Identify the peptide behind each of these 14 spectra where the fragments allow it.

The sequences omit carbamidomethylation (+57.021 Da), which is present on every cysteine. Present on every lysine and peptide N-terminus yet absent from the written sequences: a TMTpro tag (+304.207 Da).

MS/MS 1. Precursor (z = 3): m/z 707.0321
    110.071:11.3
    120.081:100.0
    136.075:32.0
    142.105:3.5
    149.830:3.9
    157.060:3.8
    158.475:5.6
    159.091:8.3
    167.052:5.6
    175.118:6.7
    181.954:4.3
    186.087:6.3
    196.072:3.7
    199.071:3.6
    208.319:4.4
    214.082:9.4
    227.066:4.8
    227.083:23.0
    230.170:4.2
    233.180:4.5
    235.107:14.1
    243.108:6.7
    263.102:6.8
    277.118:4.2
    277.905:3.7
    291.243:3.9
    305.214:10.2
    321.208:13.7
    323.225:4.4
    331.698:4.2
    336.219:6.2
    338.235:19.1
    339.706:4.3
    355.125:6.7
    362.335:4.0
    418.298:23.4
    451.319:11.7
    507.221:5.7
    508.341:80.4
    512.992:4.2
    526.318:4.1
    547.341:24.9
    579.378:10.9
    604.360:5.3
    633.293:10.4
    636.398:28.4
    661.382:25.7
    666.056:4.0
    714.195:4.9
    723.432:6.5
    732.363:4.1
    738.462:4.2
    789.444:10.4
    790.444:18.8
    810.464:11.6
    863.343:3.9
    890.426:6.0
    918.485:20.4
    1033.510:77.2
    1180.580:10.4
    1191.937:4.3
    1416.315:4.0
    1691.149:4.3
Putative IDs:
* LEGGQEDFESSGAGK (near certain)
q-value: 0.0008 | Neutral mass: 2118.074 Da | Order not shown by the fragments: none
Fragment annotation: 120.08 = imm(F), 186.09 = int. GQ, 235.11 = int. DF-28, 243.11 = int. GGQ, 263.10 = int. DF, 277.12 = int. FE, 305.21 = intact tag, 418.30 = b1, 451.32 = y1, 508.34 = y2, 547.34 = b2, 579.38 = y3, 604.36 = b3, 636.40 = y4, 661.38 = b4, 723.43 = y5, 789.44 = b5, 810.46 = y6, 918.49 = b6, 1033.51 = b7, 1180.58 = b8

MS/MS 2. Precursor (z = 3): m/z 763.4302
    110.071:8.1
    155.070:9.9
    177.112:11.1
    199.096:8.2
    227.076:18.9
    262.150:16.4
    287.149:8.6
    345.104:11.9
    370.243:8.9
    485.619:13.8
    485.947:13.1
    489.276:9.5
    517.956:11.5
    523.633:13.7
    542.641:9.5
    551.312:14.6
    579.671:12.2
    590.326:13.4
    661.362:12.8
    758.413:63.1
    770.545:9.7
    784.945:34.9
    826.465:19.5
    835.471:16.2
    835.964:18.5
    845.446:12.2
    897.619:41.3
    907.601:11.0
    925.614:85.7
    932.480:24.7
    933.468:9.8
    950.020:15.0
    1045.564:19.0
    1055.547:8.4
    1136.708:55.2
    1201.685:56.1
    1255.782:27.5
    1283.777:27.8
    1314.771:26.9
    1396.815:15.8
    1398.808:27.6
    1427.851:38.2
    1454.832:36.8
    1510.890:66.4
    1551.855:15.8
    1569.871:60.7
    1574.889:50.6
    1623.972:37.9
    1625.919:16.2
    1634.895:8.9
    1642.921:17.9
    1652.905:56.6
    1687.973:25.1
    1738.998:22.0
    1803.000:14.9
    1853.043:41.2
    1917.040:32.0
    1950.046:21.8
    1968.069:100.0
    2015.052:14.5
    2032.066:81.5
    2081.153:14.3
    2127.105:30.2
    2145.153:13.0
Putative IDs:
* NIAGSRTPAALAPTNLSSSR (long shot)
Neutral mass: 2287.269 Da
Fragment annotation: 262.15 = y2, 551.31 = b8^2, 932.48 = y9, 1045.56 = y10, 1427.85 = b12, 1625.92 = b14, 1853.04 = b16

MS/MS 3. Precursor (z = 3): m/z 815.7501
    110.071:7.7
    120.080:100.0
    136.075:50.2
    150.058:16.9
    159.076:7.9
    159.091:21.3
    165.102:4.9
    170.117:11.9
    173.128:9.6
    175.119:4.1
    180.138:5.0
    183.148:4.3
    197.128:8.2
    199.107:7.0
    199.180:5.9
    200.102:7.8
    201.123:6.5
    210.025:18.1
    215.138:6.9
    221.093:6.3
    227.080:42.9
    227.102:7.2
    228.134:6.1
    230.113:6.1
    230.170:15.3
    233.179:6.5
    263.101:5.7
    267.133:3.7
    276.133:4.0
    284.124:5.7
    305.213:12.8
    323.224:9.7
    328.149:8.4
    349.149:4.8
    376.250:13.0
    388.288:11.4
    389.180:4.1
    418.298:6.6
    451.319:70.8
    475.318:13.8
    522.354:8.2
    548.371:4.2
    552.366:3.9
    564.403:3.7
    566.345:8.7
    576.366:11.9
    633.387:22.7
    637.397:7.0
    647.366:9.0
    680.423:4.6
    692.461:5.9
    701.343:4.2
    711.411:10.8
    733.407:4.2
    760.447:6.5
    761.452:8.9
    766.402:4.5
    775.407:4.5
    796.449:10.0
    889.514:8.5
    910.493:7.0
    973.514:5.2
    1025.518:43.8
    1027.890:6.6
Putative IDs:
* AVTGYNDPETGNIISLFQAM (near certain)
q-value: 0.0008 | Neutral mass: 2444.228 Da | Order not shown by the fragments: P8-F17
Fragment annotation: 120.08 = imm(F), 136.08 = imm(Y), 150.06 = y1, 221.09 = y2, 305.21 = intact tag, 328.15 = int. PET, 349.15 = y3, 376.25 = b1, 475.32 = b2, 548.37 = a3, 576.37 = b3, 633.39 = b4, 796.45 = b5, 910.49 = b6, 1025.52 = b7

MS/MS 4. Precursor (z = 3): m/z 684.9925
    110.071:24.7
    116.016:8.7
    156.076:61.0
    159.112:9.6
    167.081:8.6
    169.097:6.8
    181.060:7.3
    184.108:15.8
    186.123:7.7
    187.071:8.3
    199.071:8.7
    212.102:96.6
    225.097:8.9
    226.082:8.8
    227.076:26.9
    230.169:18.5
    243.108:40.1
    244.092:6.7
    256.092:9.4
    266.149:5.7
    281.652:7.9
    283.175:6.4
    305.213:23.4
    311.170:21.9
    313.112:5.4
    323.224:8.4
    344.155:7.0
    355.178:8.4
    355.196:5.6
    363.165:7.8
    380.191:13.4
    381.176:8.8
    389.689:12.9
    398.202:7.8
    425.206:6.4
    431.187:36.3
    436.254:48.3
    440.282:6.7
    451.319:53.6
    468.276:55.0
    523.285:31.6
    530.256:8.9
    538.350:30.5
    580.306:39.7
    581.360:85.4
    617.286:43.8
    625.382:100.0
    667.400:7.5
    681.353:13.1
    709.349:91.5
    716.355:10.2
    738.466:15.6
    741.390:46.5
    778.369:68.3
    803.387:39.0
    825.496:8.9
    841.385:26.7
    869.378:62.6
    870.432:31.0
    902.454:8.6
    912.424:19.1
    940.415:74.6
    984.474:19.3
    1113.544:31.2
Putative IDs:
* MSGECAPNVSVSVSTSH (near certain)
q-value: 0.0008 | Neutral mass: 2051.956 Da | Order not shown by the fragments: P7-N8
Fragment annotation: 110.07 = imm(H), 156.08 = y1, 169.10 = int. AP, 184.11 = int. PN-28, 187.07 = int. GE, 212.10 = int. PN, 225.10 = y2-18, 243.11 = y2, 305.21 = intact tag, 311.17 = int. PNV, 344.16 = y3, 398.20 = int. PNVS, 431.19 = y4, 436.25 = b1, 523.29 = b2, 530.26 = y5, 580.31 = b3, 617.29 = y6, 681.35 = a4, 709.35 = b4, 716.36 = y7, 803.39 = y8, 841.39 = a5, 869.38 = b5, 902.45 = y9, 912.42 = a6, 940.42 = b6, 1113.54 = y11

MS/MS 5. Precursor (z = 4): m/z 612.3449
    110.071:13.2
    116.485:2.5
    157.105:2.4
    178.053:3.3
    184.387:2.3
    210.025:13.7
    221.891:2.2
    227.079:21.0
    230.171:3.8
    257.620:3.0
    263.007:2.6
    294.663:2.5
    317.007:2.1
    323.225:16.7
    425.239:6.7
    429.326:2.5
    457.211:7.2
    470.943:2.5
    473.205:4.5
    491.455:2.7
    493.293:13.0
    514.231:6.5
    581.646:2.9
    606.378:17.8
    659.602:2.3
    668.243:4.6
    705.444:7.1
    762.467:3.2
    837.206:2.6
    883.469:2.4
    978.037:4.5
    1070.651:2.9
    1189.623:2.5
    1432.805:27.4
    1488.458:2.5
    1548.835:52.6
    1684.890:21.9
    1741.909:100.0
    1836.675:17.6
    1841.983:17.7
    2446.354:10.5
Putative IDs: not identified
Neutral mass: 2445.350 Da

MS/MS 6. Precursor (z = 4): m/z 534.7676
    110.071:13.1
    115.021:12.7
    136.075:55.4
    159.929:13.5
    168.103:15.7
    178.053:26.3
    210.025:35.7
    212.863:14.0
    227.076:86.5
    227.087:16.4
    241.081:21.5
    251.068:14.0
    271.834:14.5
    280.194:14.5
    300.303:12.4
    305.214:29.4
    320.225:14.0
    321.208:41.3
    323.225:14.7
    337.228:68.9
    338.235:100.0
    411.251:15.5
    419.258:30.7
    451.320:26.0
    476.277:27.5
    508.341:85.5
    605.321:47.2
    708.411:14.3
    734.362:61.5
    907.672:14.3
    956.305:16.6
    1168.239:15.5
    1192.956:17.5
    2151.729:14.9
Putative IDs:
* GGGEEASGSGGGYGGGSGK (very likely)
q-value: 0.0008 | Neutral mass: 2135.041 Da | Order not shown by the fragments: G1-G2, A6-S17
Fragment annotation: 136.08 = imm(Y), 305.21 = intact tag, 419.26 = b2, 451.32 = y1, 476.28 = b3, 508.34 = y2, 605.32 = b4, 734.36 = b5

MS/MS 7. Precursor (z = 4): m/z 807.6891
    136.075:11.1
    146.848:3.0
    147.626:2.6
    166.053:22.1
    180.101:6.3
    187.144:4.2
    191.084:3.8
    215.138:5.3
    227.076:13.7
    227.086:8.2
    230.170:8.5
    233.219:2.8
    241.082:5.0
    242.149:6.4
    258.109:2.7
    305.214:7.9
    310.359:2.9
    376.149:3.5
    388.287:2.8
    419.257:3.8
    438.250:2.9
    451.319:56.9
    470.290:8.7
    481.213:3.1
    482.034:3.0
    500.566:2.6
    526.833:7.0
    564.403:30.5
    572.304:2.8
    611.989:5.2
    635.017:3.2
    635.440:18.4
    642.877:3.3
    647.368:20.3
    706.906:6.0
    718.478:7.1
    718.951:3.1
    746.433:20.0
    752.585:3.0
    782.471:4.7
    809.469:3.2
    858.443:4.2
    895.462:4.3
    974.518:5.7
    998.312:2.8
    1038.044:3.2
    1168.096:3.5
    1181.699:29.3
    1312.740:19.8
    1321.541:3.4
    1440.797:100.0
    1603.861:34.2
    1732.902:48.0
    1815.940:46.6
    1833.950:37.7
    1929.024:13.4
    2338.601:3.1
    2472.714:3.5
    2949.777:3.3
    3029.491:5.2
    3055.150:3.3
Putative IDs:
* KSDLEMQYETLQEELM(+15.99)ALK (near certain)
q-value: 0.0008 | Neutral mass: 3226.727 Da | Order not shown by the fragments: K1-D3, L11-Q12, E13-L15
Fragment annotation: 136.08 = imm(Y), 187.14 = int. TL-28, 215.14 = int. TL, 242.15 = int. LQ, 258.11 = int. QE, 305.21 = intact tag, 451.32 = y1, 470.29 = b3^2, 526.83 = b4^2, 564.40 = y2, 635.44 = y3, 718.48 = y4-64, 782.47 = y4, 858.44 = b9-17^2, 1038.04 = b12^2, 1181.70 = b5, 1312.74 = b6, 1440.80 = b7, 1603.86 = b8, 1732.90 = b9, 1815.94 = b10-18, 1833.95 = b10, 1929.02 = b11-18

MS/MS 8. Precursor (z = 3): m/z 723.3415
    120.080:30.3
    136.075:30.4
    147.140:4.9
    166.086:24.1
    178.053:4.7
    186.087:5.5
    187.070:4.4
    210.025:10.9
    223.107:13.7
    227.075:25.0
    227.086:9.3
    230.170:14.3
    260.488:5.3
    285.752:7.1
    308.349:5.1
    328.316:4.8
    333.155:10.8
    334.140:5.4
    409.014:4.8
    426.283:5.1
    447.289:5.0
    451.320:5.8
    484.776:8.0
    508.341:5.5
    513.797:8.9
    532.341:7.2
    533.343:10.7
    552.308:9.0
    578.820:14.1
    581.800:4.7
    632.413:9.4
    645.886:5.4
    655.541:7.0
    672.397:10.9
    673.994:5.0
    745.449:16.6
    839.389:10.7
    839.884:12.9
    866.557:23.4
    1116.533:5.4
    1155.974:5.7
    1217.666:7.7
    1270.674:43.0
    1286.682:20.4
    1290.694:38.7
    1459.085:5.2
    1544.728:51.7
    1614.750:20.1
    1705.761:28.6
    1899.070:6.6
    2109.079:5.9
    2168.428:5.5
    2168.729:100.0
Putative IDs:
* KECENCDCLQGF (likely)
Neutral mass: 2167.003 Da
Fragment annotation: 120.08 = imm(F), 166.09 = y1, 223.11 = y2, 333.16 = y3-18, 334.14 = y3-17, 513.80 = b3^2, 866.56 = b2, 1544.73 = b7

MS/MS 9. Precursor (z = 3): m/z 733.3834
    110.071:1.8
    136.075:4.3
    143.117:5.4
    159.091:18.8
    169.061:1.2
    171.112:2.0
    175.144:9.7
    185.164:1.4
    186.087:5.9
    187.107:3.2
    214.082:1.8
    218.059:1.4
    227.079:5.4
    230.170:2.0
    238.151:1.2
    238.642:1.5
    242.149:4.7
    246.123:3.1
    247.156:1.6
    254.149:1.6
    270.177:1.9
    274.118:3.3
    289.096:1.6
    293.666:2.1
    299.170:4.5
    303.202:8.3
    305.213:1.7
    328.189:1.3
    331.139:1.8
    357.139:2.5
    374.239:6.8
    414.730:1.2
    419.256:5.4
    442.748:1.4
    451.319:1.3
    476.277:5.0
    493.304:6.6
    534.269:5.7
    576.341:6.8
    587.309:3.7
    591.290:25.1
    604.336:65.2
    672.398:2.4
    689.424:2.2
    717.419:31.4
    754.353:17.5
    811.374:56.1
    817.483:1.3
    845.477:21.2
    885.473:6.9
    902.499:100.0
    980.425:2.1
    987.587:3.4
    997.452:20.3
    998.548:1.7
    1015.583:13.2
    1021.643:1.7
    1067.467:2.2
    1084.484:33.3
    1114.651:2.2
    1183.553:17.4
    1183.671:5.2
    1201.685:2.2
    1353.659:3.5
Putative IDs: unknown
Neutral mass: 2197.128 Da

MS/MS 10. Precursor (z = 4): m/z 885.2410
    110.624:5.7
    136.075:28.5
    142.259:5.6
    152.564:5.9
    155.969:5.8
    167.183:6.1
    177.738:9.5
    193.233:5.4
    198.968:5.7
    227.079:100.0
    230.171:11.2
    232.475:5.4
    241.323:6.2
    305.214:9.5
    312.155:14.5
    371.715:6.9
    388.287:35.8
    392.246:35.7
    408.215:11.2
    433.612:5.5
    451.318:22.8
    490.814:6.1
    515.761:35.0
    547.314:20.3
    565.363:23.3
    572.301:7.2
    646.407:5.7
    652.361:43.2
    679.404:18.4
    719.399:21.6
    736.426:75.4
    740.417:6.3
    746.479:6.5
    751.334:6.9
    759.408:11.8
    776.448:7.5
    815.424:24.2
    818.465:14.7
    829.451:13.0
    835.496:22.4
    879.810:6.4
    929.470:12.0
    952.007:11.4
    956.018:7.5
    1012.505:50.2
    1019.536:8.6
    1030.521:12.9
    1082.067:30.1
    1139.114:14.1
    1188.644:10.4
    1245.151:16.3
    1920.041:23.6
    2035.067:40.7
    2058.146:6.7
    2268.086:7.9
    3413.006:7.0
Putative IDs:
* SPYYNTIDDLKDQIVDLTVGNNK (near certain)
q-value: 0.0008 | Neutral mass: 3536.935 Da | Order not shown by the fragments: P2-Y3, I7-D16, L17-T18
Fragment annotation: 136.08 = imm(Y), 305.21 = intact tag, 392.25 = b1, 451.32 = y1, 565.36 = y2, 652.36 = b3, 679.40 = y3, 719.40 = y4-17, 736.43 = y4, 776.45 = int. DDLK, 815.42 = b4, 818.47 = y5-17, 835.50 = y5, 929.47 = b5, 1012.51 = b6-18, 1030.52 = b6, 1245.15 = b16^2

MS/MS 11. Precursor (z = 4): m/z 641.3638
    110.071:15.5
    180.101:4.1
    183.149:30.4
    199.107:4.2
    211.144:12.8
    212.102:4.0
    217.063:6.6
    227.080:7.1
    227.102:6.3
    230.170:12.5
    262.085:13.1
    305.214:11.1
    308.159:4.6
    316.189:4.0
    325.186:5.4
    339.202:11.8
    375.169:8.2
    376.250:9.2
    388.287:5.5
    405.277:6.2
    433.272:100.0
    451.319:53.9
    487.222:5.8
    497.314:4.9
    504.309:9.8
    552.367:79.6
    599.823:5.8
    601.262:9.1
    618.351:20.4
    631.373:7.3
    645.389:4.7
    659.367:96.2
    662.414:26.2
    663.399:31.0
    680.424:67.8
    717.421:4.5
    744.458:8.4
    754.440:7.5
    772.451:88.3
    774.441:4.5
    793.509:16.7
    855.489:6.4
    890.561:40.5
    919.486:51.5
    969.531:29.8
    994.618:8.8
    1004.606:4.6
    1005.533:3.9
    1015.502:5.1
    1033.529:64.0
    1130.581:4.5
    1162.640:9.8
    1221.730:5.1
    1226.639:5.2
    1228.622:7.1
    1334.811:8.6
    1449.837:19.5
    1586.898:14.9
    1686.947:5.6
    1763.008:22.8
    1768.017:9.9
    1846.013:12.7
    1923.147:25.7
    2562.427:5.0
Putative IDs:
* AQNVGTTHDLLDICLKR (very likely)
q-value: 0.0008 | Neutral mass: 2561.426 Da | Order not shown by the fragments: L11-D12, I13-R17
Fragment annotation: 110.07 = imm(H), 305.21 = intact tag, 376.25 = b1, 497.31 = y5^2, 504.31 = b2, 618.35 = b3, 717.42 = b4, 774.44 = b5, 1221.73 = y7, 1228.62 = b9, 1334.81 = y8, 1449.84 = y9, 1586.90 = y10, 1846.01 = y13, 2562.43 = parent

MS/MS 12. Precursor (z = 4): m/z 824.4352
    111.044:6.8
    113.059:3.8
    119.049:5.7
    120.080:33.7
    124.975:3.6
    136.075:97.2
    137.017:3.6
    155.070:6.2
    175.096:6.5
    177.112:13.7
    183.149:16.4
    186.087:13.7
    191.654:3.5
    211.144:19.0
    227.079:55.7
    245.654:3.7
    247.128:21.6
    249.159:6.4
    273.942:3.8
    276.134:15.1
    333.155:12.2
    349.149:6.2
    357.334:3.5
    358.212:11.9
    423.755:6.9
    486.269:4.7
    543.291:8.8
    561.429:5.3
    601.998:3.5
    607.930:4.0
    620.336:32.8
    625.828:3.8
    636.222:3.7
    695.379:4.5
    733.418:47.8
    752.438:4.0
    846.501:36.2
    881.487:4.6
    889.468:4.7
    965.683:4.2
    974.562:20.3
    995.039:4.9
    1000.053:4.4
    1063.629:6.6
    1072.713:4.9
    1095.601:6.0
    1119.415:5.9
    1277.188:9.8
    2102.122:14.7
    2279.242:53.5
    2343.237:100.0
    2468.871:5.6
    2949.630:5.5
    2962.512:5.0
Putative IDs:
* WELLQQM(+15.99)NVGTRPINLEPIFQGYID (likely)
* WELLQQMNVGTRP(+15.99)INLEPIFQGYID (long shot)
Neutral mass: 3293.712 Da
Fragment annotation, assuming the first: 120.08 = imm(F), 136.08 = imm(Y), 183.15 = int. PI-28, 186.09 = int. QG, 211.14 = int. PI, 247.13 = y2, 276.13 = int. FQ, 333.16 = int. FQG, 349.15 = int. QGY, 358.21 = int. PIF, 486.27 = int. PIFQ, 543.29 = int. PIFQG, 620.34 = b2, 733.42 = b3, 846.50 = b4, 974.56 = b5, 1277.19 = b19^2, 2279.24 = b17-64, 2343.24 = b17

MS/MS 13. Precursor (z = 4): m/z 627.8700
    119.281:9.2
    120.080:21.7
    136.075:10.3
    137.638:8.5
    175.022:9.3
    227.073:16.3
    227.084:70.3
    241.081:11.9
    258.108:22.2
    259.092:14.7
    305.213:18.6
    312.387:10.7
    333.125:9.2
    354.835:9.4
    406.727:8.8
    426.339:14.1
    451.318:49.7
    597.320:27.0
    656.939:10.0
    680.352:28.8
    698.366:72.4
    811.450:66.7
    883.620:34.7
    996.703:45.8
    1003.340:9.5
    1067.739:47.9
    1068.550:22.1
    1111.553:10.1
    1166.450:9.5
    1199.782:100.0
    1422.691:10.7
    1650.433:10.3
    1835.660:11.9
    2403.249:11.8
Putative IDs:
* YETLQEELMALKK (near certain)
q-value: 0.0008 | Neutral mass: 2507.451 Da | Order not shown by the fragments: Y1-E2, Q5-E6, E7-M9
Fragment annotation: 136.08 = imm(Y), 241.08 = int. EE-18, 258.11 = int. QE, 259.09 = int. EE, 305.21 = intact tag, 451.32 = y1, 597.32 = b2, 680.35 = b3-18, 698.37 = b3, 811.45 = b4, 883.62 = y2, 996.70 = y3, 1067.74 = y4, 1068.55 = b6

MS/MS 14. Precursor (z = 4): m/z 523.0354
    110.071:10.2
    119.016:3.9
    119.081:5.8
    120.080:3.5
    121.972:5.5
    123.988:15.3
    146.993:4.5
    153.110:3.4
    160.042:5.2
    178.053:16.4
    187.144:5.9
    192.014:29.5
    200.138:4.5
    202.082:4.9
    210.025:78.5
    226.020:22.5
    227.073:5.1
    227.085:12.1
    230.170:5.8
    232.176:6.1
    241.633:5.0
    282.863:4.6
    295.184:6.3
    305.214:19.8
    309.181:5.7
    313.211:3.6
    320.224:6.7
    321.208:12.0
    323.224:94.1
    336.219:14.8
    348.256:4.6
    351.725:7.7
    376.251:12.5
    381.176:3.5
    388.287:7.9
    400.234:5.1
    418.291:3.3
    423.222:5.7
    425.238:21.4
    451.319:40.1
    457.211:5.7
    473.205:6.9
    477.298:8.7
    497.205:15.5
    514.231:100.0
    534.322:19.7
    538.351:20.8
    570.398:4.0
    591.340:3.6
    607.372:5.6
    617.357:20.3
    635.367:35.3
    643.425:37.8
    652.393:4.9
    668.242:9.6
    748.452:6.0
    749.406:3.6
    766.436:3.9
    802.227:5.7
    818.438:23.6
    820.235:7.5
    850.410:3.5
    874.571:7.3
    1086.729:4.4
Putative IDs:
* ATGTLSNLTCNNSK (near certain)
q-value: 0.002 | Neutral mass: 2088.112 Da | Order not shown by the fragments: S6-C10
Fragment annotation: 305.21 = intact tag, 348.26 = a1, 376.25 = b1, 451.32 = y1, 477.30 = b2, 534.32 = b3, 538.35 = y2, 607.37 = a4, 617.36 = b4-18, 635.37 = b4, 652.39 = y3, 748.45 = b5, 749.41 = y4-17, 766.44 = y4

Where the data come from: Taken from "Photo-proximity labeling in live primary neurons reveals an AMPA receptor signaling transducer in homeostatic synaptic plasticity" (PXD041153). The sample analysed here came from Rattus norvegicus. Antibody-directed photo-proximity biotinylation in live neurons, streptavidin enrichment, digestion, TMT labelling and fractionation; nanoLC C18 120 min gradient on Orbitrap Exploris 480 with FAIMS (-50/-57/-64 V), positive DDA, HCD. Protein cleavage by trypsin. These spectra were measured on Orbitrap Exploris 480. Charge deconvolution was applied to those fragments whose charge was readable.